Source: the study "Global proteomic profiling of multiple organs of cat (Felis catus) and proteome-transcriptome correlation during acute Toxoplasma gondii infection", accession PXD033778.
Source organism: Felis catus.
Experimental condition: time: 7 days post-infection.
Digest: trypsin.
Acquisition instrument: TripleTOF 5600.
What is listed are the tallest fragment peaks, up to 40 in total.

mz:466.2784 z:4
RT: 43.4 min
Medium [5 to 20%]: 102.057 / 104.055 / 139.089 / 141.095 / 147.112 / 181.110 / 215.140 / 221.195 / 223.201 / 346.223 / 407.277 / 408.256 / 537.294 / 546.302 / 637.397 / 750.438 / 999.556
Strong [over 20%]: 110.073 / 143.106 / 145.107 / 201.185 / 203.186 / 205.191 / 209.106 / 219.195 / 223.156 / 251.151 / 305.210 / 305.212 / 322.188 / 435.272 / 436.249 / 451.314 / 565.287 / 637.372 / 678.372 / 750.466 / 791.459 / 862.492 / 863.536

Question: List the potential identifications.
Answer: [+304.2054]-MELLAHLLGEK[+304.2054]
Probability correct: 99%

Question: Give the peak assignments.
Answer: y1 = 451.314; y3 = 637.372; y4 = 750.466; y5 = 863.536; b1 = 436.249; b2 = 565.287; b3 = 678.372; b4 = 791.459; b5 = 862.492; b6 = 999.556; a1 = 408.256; a2 = 537.294; immonium M = 104.055; immonium H = 110.073; whole tag = 305.210

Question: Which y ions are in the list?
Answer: y1, y3, y4 and y5.

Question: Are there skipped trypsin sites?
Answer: Zero missed sites.

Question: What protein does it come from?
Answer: Glutathione S-transferase kappa (GSTK1, A0ABI7Y9Q5), residues 191 to 201.

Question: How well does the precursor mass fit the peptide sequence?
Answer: The theoretical value, m/z 466.2812, yields a relative error of -6.0 ppm.